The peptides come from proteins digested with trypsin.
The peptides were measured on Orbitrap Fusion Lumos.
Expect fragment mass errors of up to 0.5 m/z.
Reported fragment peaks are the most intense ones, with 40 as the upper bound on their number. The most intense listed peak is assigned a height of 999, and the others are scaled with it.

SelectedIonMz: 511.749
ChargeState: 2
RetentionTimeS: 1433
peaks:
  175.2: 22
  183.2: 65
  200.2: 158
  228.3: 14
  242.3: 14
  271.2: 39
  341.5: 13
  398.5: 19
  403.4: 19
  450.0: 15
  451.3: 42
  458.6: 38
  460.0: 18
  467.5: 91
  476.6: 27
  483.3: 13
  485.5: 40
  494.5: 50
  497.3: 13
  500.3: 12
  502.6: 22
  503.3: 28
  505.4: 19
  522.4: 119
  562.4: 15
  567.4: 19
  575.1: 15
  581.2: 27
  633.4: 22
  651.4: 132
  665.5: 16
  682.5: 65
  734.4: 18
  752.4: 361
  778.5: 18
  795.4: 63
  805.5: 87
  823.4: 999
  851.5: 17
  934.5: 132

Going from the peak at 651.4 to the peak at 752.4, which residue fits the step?
The step is 101.0; threonine (T) has residue mass 101.0 and matches it.

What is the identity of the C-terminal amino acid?
Residue: arginine (R).

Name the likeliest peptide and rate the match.
AQATEAFER (firm)

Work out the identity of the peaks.
175.2  y_1
183.2  b_2-NH3
200.2  b_2
271.2  b_3
451.3  y_3
467.5  y_8-H2O^2
476.6  y_8^2
483.3  b_5-H2O
522.4  y_4
633.4  y_5-H2O
651.4  y_5
752.4  y_6
805.5  y_7-H2O
823.4  y_7
934.5  y_8-NH3

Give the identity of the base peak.
m/z 823.4 is assigned as y_7, that is, the last 7 residues (ATEAFER), charge 1+.

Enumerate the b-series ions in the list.
b2 and b3.